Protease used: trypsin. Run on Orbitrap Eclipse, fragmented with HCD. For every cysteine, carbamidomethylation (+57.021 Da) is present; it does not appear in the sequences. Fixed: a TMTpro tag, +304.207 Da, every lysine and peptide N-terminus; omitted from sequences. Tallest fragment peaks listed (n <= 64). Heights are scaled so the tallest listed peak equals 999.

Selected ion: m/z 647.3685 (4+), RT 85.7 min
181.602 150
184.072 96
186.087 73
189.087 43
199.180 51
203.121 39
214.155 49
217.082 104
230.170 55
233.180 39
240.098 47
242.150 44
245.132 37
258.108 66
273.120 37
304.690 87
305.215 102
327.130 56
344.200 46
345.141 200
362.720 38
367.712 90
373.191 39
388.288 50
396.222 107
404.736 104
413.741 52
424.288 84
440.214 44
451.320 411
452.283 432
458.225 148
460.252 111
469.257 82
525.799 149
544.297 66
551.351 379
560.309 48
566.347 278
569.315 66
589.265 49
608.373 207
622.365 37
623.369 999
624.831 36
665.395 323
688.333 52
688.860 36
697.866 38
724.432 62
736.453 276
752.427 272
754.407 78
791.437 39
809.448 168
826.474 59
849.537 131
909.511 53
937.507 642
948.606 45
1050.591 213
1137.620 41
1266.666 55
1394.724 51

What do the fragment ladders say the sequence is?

Precursor neutral mass is 2585.445 Da (m/z 647.3685, charge state 4+).

The y ladder begins at 19.018 (water plus a proton) and is read from the C-terminus:
y1 451.320: +432.302 = K(+304.21)
y2 566.347: +115.027 = D
y3 623.369: +57.022 = G
y4 736.453: +113.084 = L/I
y5 849.537: +113.084 = L/I
y6 948.606: +99.069 = V
From the final y ion to the full peptide (MH+): 1637.85 = an open gap

From a start of one proton (1.007), the b ions read from the N-terminal end:
b1 452.283: +451.276 = F with the terminal +304.21
b2 551.351: +99.068 = V
b3 608.373: +57.022 = G
b4 665.395: +57.022 = G
b5 752.427: +87.032 = S
b6 809.448: +57.021 = G
b7 937.507: +128.059 = Q
b8 1050.591: +113.084 = L/I
b9 1137.620: +87.029 = S
b10 1266.666: +129.046 = E
b11 1394.724: +128.058 = Q

Between the cleavages of b 1394.724 and y 948.606, by the precursor mass: 244.13 = a gap, perhaps F + P, or L/I + M

These singly charged ions give only part of the sequence: FVGGSGQLSEQ[244.13]VLLGDK. Any L could be I.

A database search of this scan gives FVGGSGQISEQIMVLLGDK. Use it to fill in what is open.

Gap 244.13 -> IM (244.125)
The whole peptide comes to 2585.438 Da, against 2585.445 measured.

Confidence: 99%
Peaks accounted for: internal GQ at 186.087, internal SE-CO at 189.087, internal QI-CO at 214.155, internal SE at 217.082, internal EQ-H2O at 240.098, internal QI at 242.150, internal IM at 245.132, internal EQ at 258.108, internal SGQ at 273.120, tag ion at 305.215, internal SEQ-H2O at 327.130, internal IMV at 344.200, internal SEQ at 345.141, internal QIM at 373.191, a(1) at 424.288, y(1) at 451.320, b(1) at 452.283, internal QISE at 458.225, b(2) at 551.351, y(2) at 566.347, b(3) at 608.373, y(3) at 623.369, b(4) at 665.395, a(5) at 724.432, y(4) at 736.453, b(5) at 752.427, b(6)-H2O at 791.437, b(6) at 809.448, y(5) at 849.537, y(14)-NH3²⁺ at 909.511, b(7) at 937.507, y(6) at 948.606, b(8) at 1050.591, b(9) at 1137.620, b(10) at 1266.666, b(11) at 1394.724